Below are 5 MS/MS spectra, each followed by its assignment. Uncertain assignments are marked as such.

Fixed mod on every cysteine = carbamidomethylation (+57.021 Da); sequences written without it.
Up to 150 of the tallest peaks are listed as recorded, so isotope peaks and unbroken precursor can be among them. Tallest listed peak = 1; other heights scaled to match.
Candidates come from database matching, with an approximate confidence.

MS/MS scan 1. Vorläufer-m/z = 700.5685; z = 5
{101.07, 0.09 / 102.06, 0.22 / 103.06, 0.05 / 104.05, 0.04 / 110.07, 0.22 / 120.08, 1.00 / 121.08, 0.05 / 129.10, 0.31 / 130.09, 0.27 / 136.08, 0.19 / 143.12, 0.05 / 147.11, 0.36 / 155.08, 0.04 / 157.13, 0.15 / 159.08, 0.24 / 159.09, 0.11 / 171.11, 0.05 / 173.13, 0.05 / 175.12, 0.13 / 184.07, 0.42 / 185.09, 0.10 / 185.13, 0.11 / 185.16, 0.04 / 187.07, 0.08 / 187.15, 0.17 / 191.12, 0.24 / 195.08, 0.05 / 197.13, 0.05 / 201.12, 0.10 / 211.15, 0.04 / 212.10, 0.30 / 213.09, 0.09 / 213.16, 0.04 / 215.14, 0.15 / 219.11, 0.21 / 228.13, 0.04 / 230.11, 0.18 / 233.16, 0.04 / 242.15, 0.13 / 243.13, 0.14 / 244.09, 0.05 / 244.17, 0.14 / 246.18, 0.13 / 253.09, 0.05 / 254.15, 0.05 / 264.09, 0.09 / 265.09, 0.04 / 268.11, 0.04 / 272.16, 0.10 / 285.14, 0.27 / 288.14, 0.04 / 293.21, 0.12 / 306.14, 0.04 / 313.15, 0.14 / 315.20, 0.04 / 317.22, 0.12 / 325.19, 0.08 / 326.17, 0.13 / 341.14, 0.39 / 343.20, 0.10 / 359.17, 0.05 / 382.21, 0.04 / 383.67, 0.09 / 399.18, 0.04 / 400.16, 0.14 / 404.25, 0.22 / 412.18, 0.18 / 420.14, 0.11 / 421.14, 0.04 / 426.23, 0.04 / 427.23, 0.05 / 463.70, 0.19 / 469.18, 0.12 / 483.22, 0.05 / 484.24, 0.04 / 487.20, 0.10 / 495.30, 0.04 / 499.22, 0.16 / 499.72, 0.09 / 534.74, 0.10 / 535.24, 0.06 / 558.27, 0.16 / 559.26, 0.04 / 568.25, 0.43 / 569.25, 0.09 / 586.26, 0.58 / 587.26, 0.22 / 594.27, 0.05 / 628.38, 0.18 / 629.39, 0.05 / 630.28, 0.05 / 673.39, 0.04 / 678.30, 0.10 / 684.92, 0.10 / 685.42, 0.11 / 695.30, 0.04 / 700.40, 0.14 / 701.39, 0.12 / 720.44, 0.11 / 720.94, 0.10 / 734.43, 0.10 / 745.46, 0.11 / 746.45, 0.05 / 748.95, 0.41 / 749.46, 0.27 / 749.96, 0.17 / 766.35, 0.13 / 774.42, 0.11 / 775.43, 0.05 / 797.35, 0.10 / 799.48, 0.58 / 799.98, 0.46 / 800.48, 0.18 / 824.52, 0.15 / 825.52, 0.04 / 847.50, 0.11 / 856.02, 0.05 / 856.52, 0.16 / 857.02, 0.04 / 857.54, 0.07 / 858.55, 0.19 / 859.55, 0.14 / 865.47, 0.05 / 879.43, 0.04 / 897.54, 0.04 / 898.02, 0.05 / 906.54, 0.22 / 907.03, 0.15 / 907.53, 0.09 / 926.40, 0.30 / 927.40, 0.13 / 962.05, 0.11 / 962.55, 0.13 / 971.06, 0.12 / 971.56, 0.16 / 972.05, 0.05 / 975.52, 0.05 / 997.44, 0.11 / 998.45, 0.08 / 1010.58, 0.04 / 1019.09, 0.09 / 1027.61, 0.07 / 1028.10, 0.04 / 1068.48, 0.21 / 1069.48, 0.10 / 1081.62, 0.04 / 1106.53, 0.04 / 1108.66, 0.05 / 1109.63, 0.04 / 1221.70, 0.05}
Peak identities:
120.08,imm F
799.48,y15++
586.26,b5+
799.98,y15++ iso1
568.25,b5-H2O+
748.95,y14++
341.14,int PGGE
147.11,y1+
129.10,y1-H2O+
212.10,int PGG
926.40,b9+
749.46,y14++ iso1
285.14,b2+
130.09,y1-NH3+
159.08,int AS
191.12,int AF-CO
102.06,imm E
404.25,y4+
906.54,y17++
587.26,b5+ iso1
110.07,imm H
1068.48,b11+
219.11,int AF
463.70,b9++
230.11,int ASA
412.18,int PGGEA
628.38,y11++
800.48,y15++ iso2
187.15,int TL-CO
749.96,y14++ iso2
558.27,a5+
499.22,b10++
856.52,y16++ iso1
971.56,y18++ iso1
157.13,int AL-CO
215.14,int TL
824.52,y8+
243.13,int LE
400.16,b3+
246.18,y2+
242.15,int GAL
962.55,y18-H2O++ iso1
927.40,b9+ iso1
469.18,b4-H2O+
971.06,y18++
317.22,y3+
847.50,y16-NH3++
962.05,y18-H2O++
185.13,int AL
720.44,y13++
997.44,b10+
685.42,y12++ iso1
684.92,y12++
534.74,b11++
487.20,b4+
720.94,y13++ iso1
678.30,b14-H2O++
797.35,b8+
343.20,int ASAL
201.12,int IS
1069.48,b11+ iso1
272.16,int SAL
569.25,b5-H2O+ iso1
499.72,b10++ iso1
101.07,imm Q
1019.09,y19-NH3++
187.07,int GE
998.45,b10+ iso1
1027.61,y19++
535.24,b11++ iso1
483.22,int PGGEAA
254.15,int VPG
898.02,y17-NH3++
173.13,int IS-CO
244.09,int GGE
171.11,int AV
197.13,int VP
253.09,int HD
856.02,y16++
143.12,int AV-CO
121.08,imm F iso1
288.14,int FAS-H2O
211.15,int PL
399.18,b8++
155.08,int PG
825.52,y8+ iso1
306.14,int FAS
857.02,y16++ iso2
897.54,y17-H2O++
Peptide: FHDSVPGGEAAFASALETLTGALFQRPPLISAVK isolated at M+1
Probability: 99%
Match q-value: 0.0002 | Residues the ladder does not order: F1-H2, P6-G8, F12-A15, F24-R26, P27-I30

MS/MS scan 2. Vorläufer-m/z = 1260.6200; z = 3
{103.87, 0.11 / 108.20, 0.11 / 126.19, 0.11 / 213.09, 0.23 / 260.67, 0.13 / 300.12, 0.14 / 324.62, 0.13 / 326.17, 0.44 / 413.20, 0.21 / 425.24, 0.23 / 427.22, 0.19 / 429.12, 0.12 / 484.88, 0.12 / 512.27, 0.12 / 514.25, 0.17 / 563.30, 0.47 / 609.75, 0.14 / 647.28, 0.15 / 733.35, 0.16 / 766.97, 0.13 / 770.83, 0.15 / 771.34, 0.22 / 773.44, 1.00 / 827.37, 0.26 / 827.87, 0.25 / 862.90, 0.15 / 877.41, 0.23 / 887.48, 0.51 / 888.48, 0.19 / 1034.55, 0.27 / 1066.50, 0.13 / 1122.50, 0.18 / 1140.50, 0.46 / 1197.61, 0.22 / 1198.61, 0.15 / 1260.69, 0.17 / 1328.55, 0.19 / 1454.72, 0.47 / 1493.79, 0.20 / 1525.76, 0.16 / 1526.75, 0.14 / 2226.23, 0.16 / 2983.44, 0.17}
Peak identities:
773.44,y7+
887.48,y8+
563.30,y5+
1140.50,b11+
326.17,int PDL
1034.55,y9+
827.37,b16++
827.87,b16++ iso1
213.09,int PD
425.24,int PDLV
1197.61,y10+
771.34,b15++ iso1
413.20,int SPDL
888.48,y8+ iso1
427.22,int PLTD
514.25,int PLTDS
770.83,b15++
1198.61,y10+ iso1
Peptide: NDGNPATHSFVTSPDLVVAMSIAGSLYFNPLTDSLK isolated at M+1
Probability: 90%
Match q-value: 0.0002 | Residues the ladder does not order: N1-V11, T12-D15, V17-L26, P30-L31, T32-K36

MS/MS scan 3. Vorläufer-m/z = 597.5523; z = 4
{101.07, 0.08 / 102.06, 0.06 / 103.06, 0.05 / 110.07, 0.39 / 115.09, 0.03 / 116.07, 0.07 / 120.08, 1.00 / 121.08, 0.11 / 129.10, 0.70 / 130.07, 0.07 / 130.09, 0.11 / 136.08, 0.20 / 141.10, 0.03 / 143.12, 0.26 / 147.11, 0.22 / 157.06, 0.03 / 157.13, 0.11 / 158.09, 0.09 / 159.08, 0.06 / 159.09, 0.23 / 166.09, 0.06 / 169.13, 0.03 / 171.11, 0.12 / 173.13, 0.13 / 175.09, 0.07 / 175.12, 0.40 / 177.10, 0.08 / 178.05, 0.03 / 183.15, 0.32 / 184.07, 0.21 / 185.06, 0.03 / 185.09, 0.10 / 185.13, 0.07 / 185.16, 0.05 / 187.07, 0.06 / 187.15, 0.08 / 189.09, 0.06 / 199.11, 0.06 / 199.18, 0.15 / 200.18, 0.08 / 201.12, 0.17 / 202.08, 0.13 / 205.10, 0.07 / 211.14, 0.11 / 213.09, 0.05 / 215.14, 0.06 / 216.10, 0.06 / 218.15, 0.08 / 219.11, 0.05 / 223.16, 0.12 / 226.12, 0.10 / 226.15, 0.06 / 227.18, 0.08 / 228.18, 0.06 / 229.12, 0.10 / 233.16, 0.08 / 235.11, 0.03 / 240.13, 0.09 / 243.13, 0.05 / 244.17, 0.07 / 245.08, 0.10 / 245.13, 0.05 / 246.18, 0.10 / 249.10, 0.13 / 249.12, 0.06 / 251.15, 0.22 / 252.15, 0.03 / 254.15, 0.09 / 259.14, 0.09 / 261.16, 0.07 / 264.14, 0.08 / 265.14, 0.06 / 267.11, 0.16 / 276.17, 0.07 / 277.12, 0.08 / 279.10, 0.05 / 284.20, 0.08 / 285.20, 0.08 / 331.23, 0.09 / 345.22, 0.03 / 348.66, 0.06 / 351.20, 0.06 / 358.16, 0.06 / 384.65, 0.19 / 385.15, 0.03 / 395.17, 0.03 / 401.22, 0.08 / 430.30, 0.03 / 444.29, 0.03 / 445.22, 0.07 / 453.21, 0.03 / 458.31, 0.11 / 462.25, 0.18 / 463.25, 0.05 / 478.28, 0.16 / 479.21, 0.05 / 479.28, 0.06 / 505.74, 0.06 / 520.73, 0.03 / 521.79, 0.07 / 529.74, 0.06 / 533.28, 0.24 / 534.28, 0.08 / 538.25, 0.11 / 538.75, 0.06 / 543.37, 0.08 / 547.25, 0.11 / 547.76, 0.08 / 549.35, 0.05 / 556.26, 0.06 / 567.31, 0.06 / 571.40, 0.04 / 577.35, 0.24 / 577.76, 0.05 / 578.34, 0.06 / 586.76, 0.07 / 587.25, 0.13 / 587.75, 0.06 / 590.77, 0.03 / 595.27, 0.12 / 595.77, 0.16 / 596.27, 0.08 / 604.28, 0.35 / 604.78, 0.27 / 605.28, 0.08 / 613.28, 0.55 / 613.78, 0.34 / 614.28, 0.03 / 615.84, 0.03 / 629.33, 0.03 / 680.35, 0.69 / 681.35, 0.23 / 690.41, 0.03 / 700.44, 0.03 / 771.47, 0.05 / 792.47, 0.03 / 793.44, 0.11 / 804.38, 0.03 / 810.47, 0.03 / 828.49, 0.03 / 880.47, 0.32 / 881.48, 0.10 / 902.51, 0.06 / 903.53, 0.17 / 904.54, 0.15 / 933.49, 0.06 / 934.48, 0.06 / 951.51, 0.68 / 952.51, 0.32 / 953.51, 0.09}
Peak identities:
120.08,imm F
680.35,y5+
951.51,y8+
613.28,b11++
175.12,y1+
110.07,imm H
604.28,b11-H2O++
613.78,b11++ iso1
183.15,int PI-CO
880.47,y7+
952.51,y8+ iso1
604.78,b11-H2O++ iso1
533.28,y4+
681.35,y5+ iso1
159.09,imm W
462.25,y3+
201.12,int SI
267.11,b2+
249.10,b2-H2O+
173.13,int SI-CO
157.13,int IA-CO
211.14,int PI
121.08,imm F iso1
793.44,y6+
547.25,b10-H2O++
881.48,y7+ iso1
259.14,y2-NH3+
158.09,y1-NH3+
953.51,y8+ iso2
233.16,int IF-CO
547.76,b10-H2O++ iso1
101.07,imm Q
605.28,b11-H2O++ iso2
261.16,int IF
185.13,int IA
445.22,y3-NH3+
276.17,y2+
556.26,b10++
102.06,a1+
216.10,int TN
505.74,b9++
189.09,int TS
934.48,y8-NH3+
933.49,y8-H2O+
159.08,int AS
463.25,y3+ iso1
219.11,int FA
804.38,b7-H2O+
453.21,b8-H2O++
614.28,b11++ iso2
395.17,b3+
Peptide: EHQKGNQTSTNPIASIFAWTR isolated at M+1
Probability: 98%
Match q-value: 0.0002 | Residues the ladder does not order: E1-H2, K4-S9, P12-I13

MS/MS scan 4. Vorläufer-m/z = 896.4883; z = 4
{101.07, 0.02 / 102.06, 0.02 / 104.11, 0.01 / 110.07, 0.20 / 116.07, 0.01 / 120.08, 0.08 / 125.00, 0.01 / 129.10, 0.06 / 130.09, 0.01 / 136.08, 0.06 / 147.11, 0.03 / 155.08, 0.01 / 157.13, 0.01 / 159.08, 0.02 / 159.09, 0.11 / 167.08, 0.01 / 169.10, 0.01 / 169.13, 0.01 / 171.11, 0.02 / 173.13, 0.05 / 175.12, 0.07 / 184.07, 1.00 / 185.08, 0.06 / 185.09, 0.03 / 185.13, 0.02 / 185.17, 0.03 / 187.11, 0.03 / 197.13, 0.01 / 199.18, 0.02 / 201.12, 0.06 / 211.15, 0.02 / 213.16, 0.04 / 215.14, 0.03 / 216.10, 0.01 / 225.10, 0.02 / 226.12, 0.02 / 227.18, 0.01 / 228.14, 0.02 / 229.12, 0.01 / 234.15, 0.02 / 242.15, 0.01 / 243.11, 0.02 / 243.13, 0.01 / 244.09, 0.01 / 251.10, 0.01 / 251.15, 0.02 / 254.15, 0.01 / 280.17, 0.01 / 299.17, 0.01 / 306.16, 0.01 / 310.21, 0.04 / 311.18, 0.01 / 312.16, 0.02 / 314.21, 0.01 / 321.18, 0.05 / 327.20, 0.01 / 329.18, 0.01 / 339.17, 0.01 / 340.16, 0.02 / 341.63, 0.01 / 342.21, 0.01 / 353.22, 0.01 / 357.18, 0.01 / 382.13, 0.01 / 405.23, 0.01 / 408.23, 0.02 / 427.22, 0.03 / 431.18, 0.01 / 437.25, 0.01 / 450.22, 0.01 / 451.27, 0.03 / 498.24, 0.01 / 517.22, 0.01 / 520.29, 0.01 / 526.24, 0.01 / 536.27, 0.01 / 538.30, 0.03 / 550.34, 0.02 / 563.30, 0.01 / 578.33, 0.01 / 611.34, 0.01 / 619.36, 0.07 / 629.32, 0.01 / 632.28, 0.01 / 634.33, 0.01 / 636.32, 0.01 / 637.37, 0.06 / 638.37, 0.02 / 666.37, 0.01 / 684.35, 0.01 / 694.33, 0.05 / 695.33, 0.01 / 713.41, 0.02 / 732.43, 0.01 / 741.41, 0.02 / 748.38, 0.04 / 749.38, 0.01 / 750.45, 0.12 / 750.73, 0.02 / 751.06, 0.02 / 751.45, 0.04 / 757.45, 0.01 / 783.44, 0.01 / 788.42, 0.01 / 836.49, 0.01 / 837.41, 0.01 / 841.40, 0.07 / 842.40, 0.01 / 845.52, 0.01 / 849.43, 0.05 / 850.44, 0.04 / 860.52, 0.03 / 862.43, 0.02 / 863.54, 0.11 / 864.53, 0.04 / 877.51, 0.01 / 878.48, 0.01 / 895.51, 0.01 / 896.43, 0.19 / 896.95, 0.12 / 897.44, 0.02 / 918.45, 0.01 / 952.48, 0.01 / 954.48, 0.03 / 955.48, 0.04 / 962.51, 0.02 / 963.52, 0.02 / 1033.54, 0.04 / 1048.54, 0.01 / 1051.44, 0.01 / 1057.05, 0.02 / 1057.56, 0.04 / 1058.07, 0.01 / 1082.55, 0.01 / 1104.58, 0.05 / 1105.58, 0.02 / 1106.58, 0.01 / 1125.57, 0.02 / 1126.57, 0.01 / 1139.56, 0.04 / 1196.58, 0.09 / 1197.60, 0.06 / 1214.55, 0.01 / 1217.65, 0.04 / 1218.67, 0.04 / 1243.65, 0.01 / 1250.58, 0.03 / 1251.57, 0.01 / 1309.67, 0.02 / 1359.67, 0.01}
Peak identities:
110.07,imm H
750.45,b7+
863.54,b8+
619.36,b6-H2O+
201.12,b2+
637.37,b6+
129.10,y1-H2O+
849.43,y8+
321.18,y3+
173.13,a2+
1104.58,y11+
748.38,y7+
1033.54,y10+
1057.56,b19++ iso1
850.44,y8+ iso1
1217.65,y12+
538.30,b5+
427.22,int PSLE
451.27,b4+
147.11,y1+
962.51,y9+
751.06,b20+++ iso1
963.52,y9+ iso1
1057.05,b19++
1105.58,y11+ iso1
750.73,b20+++
234.15,y2+
102.06,imm E
845.52,b8-H2O+
299.17,int NAL
450.22,y4+
563.30,y5+
749.38,y7+ iso1
1106.58,y11+ iso2
130.09,y1-NH3+
437.25,int IHSV
520.29,b5-H2O+
382.13,int HED
634.33,y6+
1058.07,b19++ iso2
732.43,b7-H2O+
788.42,b21+++
314.21,b3+
329.18,int LTN
Peptide: SLIHSVLIPSLEESILHEDHILAALTNALESSK isolated at M+3
Probability: 99%
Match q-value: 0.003 | Residues the ladder does not order: S1-L2, P9-D19

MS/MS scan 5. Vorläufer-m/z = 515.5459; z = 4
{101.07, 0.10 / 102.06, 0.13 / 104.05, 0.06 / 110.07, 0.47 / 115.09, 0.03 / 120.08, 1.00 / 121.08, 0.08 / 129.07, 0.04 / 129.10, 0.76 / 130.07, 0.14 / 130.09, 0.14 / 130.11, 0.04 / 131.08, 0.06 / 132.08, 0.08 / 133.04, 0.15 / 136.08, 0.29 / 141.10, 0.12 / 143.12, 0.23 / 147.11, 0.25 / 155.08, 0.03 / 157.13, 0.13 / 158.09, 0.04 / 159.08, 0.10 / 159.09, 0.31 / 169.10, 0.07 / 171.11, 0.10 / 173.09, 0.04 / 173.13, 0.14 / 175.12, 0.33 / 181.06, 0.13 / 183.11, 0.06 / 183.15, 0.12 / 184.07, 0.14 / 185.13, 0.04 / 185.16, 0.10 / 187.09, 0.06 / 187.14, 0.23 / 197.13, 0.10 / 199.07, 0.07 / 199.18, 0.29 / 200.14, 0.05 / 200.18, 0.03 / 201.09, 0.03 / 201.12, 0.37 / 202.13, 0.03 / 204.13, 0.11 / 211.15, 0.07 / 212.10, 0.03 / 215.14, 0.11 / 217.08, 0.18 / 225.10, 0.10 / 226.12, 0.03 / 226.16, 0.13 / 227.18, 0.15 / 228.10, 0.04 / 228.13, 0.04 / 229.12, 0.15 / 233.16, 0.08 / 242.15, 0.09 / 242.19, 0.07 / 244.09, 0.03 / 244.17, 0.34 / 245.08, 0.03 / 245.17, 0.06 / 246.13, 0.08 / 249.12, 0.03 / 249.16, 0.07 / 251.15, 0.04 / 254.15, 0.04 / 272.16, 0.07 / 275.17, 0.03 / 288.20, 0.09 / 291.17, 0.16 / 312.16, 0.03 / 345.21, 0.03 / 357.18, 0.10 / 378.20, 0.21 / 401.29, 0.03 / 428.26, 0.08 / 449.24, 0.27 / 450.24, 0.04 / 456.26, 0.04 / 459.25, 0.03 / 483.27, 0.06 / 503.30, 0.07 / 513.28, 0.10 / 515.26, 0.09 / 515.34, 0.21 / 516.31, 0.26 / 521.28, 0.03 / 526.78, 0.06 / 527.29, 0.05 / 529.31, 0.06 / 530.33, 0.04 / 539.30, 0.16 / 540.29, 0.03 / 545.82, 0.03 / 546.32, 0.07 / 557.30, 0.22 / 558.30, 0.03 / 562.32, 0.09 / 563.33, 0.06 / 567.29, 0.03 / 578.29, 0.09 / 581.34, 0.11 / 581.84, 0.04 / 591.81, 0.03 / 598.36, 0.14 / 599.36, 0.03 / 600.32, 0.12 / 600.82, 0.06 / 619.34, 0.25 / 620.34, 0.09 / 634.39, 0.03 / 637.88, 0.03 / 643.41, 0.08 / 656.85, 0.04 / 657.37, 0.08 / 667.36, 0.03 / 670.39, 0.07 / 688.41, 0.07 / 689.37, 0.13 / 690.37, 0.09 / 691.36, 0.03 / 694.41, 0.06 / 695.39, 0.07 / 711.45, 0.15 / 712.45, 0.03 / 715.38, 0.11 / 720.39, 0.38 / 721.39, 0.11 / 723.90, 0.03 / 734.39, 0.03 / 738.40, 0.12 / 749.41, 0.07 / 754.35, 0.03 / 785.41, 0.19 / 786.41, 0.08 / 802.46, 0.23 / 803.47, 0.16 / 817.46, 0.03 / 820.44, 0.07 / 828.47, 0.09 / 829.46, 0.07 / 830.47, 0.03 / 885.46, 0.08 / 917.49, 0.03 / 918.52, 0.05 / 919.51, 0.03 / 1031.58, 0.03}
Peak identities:
120.08,imm F
129.10,y1-H2O+
244.17,y2+
159.09,imm W
147.11,y1+
802.46,y13++
557.30,b5+
785.41,b7+
539.30,b5-H2O+
229.12,y4-NH3++
130.09,y1-NH3+
102.06,a1+
226.16,y2-H2O+
581.34,y9++
121.08,imm F iso1
428.26,a4+
786.41,b7+ iso1
695.39,y11++
272.16,int GIT
670.39,b6+
245.17,y2+ iso1
529.31,b13+++
130.11,y1-H2O+ iso1
456.26,b4+
581.84,y9++ iso1
254.15,int GIT-H2O
558.30,b5+ iso1
345.21,y3+
637.88,y10++
545.82,y8++
Peptide: ERGITIDIALWK(me3)FETPK
Probability: 45%
Other possibilities: anything else (55%)

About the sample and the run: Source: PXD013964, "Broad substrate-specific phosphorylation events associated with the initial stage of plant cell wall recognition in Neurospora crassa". The material is from Neurospora crassa. Sample conditions: strain: FGSC 2489; genotype: wild type; medium: Vogel's salts, pre-grown on 2% sucrose; treatment: D-galacturonic acid + L-rhamnose; dose: 1 mM each; time: 2 minute. Protease used: trypsin. Acquired on Q Exactive.